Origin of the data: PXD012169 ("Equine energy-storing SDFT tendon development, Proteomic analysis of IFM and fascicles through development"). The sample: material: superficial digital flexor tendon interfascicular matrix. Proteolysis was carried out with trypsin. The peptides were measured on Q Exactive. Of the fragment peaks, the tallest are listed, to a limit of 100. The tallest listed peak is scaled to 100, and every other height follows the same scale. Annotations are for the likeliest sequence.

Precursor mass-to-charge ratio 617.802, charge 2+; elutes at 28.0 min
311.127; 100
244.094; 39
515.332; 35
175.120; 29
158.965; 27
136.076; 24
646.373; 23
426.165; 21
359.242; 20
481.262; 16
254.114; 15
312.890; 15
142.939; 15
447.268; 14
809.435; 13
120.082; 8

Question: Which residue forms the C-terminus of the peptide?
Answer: Arginine (R)

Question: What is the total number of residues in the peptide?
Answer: Residues: 12.

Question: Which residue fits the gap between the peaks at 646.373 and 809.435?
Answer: A difference of 163.062 is observed; it matches tyrosine (Y), residue mass 163.063.

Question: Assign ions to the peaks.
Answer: 175.120 y1 +R, 359.242 y3 +AL, 515.332 y5 +GV, 646.373 y6 +M, 809.435 y7 +Y, 254.114 b3 +[-17.0265]-QAA, 426.165 b5 +GD, 244.094 int AGD, 136.076 immonium Y

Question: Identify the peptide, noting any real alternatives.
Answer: [-17.0265]-QAAGDYMGVALR (prob. 99%)

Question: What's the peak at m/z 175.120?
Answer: The peak at m/z 175.120 is the ion y1, which here means the last residue (R), charge 1+.

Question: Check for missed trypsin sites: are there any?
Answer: Count: 0.

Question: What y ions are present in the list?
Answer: y1, y3, y5, y6 and y7.